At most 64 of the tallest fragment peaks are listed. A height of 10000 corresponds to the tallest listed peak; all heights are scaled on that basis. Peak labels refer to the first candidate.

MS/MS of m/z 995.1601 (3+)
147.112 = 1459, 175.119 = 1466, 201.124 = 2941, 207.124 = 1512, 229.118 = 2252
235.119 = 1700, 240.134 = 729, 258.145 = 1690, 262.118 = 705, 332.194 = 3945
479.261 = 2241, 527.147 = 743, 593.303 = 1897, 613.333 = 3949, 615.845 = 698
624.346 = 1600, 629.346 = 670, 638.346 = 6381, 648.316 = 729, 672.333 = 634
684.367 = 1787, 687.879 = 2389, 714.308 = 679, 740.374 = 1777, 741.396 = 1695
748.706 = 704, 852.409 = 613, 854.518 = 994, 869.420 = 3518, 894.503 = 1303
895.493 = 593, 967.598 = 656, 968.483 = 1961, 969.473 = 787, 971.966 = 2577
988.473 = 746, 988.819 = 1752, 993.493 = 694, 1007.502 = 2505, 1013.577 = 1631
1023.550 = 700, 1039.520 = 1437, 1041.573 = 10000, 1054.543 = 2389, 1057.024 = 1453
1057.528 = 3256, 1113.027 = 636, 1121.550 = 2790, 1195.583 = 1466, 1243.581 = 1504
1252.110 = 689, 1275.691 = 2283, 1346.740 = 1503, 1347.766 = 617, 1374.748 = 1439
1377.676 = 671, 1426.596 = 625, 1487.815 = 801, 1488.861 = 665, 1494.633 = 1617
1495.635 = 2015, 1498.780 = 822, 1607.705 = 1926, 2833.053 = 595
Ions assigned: 147.112 = y(1) | 201.124 = a(2) | 207.124 = internal PH-CO | 229.118 = b(2) | 235.119 = internal PH | 240.134 = y(4)^2+ | 258.145 = y(2)-NH3 | 262.118 = internal FN | 332.194 = y(3) | 479.261 = y(4) | 593.303 = y(5) | 629.346 = b(11)-H2O^2+ | 638.346 = b(11)^2+ | 684.367 = b(6) | 687.879 = b(12)^2+ | 740.374 = y(6) | 869.420 = y(7) | 894.503 = b(8) | 968.483 = y(8) | 971.966 = y(17)^2+ | 1013.577 = a(9) | 1023.550 = b(9)-H2O | 1039.520 = y(9) | 1041.573 = b(9) | 1275.691 = b(11) | 1374.748 = b(12)
Likeliest peptide: EVLADRPLFPHVLCHNCAVEFNFGQK (confidence 0.99)
Molecular formula: C135H203N37O36S2; Monoisotopic mass: 2982.4633 Da; Explained intensity: 56%; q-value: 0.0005; Protein: Heterogeneous nuclear ribonucleoprotein U (Hnrnpu, Q6IMY8); Position in protein: 411-436; Species: Rattus norvegicus; Neutral mass: 2982.458 Da

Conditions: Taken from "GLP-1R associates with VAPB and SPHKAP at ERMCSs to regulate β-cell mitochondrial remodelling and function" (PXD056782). Origin (species): Rattus norvegicus. Sample conditions: material: beta cell line (insulinoma cells); extract: anti-FLAG co-immunoprecipitate, on-bead tryptic digest. The peptides result from digestion with trypsin. Instrument: Q Exactive; fragmentation: HCD.